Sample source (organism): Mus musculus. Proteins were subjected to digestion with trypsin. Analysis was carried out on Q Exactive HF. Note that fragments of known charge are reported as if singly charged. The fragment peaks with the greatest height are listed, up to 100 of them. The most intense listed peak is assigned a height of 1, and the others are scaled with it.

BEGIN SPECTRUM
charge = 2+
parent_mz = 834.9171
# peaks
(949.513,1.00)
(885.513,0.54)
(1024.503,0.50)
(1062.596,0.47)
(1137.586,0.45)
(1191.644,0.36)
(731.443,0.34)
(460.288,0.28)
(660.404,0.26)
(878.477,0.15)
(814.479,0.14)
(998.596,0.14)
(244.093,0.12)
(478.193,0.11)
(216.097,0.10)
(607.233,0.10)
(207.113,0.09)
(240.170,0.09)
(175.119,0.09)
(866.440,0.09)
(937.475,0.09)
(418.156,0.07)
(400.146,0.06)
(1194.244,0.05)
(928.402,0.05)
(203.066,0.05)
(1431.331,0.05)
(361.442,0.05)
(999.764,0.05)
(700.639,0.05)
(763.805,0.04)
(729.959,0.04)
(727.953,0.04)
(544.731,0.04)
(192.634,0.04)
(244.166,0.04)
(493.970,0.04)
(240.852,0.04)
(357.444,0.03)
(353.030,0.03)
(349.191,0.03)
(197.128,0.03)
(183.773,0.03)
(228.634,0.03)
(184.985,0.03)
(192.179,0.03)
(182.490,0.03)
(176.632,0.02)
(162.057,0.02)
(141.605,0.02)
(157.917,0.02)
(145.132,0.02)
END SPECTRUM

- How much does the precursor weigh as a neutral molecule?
  A neutral mass of 1667.820 Da follows from (m/z − 1.00728) × 2.

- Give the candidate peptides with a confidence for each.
  FSNEEIAM(+15.99)ATVTALR - very strong

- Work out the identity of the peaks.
  949.513: y9, 885.513: y9-CH4SO, 1062.596: y10, 1191.644: y11, 731.443: y7, 460.288: y4, 660.404: y6, 878.477: y8, 814.479: y8-CH4SO, 998.596: y10-CH4SO, 244.093: internal-NE, 478.193: b4, 216.097: internal-NE-CO, 607.233: b5, 207.113: a2, 175.119: y1

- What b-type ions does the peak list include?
  b4 and b5.

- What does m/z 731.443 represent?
  Ion: y7. m/z: 731.443. Corresponds to the last 7 residues (ATVTALR), charge 1+.

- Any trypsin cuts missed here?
  No missed cleavages.

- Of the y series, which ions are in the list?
  y1, y4, y6, y7, y8, y9, y10 and y11.